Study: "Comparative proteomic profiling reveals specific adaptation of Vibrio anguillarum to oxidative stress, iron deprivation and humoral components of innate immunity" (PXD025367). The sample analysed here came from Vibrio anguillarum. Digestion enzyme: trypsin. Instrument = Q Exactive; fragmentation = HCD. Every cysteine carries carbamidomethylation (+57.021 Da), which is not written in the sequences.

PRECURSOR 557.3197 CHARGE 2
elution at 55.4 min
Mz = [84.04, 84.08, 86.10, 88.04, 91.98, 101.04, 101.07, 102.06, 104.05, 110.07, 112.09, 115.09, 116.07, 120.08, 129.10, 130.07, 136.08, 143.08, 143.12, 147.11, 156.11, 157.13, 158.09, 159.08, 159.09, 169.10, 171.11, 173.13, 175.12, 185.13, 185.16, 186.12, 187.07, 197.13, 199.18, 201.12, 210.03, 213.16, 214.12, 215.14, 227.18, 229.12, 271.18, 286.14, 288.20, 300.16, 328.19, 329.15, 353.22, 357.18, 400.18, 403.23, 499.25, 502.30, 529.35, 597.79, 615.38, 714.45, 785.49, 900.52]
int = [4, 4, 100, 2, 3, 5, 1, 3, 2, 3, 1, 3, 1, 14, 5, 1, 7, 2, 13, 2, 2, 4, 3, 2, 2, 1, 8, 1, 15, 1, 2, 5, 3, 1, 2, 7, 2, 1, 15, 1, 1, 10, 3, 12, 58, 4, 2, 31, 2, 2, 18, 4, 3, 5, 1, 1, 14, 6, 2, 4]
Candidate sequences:
1. [Carbamyl]-GIDAVLVDIR: good, 90%
Theoretical neutral mass: 1112.6190 Da
Mass error: +5.3 ppm
Intensity explained: 82%
Backbone bonds with an ion: 9 of 9
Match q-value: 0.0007
Protein match: Large ribosomal subunit protein bL28 (rpmB, A0A191W747)
Protein positions: 63-72
Protein's organism: Vibrio anguillarum
Neutral mass: 1112.625 Da
Fragment annotation: 86.10: imm L/I, 88.04: imm D, 101.04: b1, 112.09: imm R-NH3, 143.12: internal-AV-CO, 158.09: y1-NH3, 159.08: internal-DA-CO, 171.11: internal-AV, 175.12: y1, 185.16: internal-VL-CO, 186.12: a2, 187.07: internal-DA, 201.12: internal-ID-CO, 213.16: internal-VL, 214.12: b2, 229.12: internal-ID, 271.18: y2-NH3, 286.14: internal-DAV, 288.20: y2, 300.16: internal-IDA, 328.19: internal-LVD, 329.15: b3, 400.18: b4, 403.23: y3, 499.25: b5, 502.30: y4, 615.38: y5, 714.45: y6, 785.49: y7, 900.52: y8